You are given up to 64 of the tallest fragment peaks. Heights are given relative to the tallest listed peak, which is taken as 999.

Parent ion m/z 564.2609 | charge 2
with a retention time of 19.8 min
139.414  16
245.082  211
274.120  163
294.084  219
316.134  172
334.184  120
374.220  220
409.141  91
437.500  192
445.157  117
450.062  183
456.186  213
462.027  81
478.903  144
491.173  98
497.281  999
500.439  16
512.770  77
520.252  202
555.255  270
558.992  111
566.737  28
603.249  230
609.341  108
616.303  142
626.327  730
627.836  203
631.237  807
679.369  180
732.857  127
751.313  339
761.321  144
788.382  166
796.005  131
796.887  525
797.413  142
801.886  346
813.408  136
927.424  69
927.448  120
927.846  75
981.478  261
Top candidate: AEDWEPPAGR
ID confidence: high
Theoretical neutral mass: 1126.5043 Da; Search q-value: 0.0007; From protein: Flagellar radial spoke protein 4 (RSP4, Q01656); Protein's organism: Chlamydomonas reinhardtii; Neutral mass: 1126.507 Da; Order taken from the database: A1-E2, D3-W4, P6-R10
Fragment ions:
497.281  y5
631.237  b5
626.327  y6
555.255  precursor-H2O 2+
927.424  y8

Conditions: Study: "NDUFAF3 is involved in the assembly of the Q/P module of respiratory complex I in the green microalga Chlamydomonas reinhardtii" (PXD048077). Species of origin: Chlamydomonas reinhardtii. Conditions of this sample: material: purified mitochondria; extract: immunoprecipitation eluate. Protein digestion was performed with trypsin. MS/MS acquired on Q Exactive.